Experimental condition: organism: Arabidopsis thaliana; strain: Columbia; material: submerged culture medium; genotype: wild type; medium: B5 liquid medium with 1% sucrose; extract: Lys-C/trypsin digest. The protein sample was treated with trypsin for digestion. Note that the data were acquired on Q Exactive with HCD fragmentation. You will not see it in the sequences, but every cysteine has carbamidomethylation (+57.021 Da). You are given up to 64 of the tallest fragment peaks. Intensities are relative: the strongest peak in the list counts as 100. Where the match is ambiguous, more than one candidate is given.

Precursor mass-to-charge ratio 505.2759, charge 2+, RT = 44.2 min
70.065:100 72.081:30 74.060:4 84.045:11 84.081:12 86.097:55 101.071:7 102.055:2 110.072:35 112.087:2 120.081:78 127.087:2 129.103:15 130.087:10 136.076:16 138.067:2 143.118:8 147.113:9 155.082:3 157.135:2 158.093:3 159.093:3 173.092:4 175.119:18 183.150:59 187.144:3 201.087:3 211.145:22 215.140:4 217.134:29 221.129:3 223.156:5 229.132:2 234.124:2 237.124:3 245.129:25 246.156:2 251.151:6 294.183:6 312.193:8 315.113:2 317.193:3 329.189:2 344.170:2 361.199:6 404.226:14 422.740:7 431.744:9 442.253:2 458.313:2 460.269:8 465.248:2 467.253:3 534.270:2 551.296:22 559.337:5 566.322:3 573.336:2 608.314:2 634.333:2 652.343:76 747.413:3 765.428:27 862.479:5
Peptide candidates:
1) FPITFSAAR [99%]
Modifications: none
Calculated mass: 1008.5393 Da
Intensity explained: 71%
Backbone bonds with an ion: 8 of 8
Observed mass: 1008.537 Da
Matched peaks: imm P = 70.07, imm T = 74.06, imm L/I = 86.10, imm R-NH3 = 112.09, imm F = 120.08, y1-NH3 = 158.09, y1 = 175.12, int PI-CO = 183.15, int IT-CO = 187.14, int PI = 211.15, int IT = 215.14, a2 = 217.13, y2-NH3 = 229.13, b2 = 245.13, y2 = 246.16, int PIT-H2O = 294.18, int PIT = 312.19, y3 = 317.19, y4 = 404.23, y8-H2O^2+ = 422.74, y8^2+ = 431.74, y5-NH3 = 534.27, y5 = 551.30, y6-H2O = 634.33, y6 = 652.34, y7-H2O = 747.41, y7 = 765.43, y8 = 862.48